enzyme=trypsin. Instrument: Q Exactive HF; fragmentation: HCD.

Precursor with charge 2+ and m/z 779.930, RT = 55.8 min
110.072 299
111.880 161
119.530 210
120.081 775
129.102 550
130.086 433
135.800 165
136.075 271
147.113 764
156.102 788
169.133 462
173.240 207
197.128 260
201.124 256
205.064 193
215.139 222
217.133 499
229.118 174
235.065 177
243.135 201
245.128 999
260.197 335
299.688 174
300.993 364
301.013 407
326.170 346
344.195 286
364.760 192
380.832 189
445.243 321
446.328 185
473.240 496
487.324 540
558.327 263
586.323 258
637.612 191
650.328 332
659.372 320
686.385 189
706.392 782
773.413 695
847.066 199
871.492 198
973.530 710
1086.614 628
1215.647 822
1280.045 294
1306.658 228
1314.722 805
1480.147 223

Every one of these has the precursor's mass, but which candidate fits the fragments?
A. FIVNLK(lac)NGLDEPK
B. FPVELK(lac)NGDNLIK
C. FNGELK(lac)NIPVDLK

It is B, FPVELK(lac)NGDNLIK.

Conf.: fairly confident, 90%
Identified fragments: 120.081 -> imm F | 129.102 -> y1-H2O | 130.086 -> y1-NH3 | 147.113 -> y1 | 169.133 -> internal PV-CO | 197.128 -> internal PV | 201.124 -> internal VE-CO | 215.139 -> internal EL-CO | 217.133 -> a2 | 229.118 -> internal VE | 243.135 -> internal EL | 245.128 -> b2 | 260.197 -> y2 | 326.170 -> internal PVE | 344.195 -> b3 | 445.243 -> a4 | 473.240 -> b4 | 487.324 -> y4 | 558.327 -> a5 | 586.323 -> b5 | 650.328 -> b11²⁺ | 659.372 -> y6 | 706.392 -> y12²⁺ | 773.413 -> y7 | 973.530 -> y8 | 1086.614 -> y9 | 1215.647 -> y10 | 1314.722 -> y11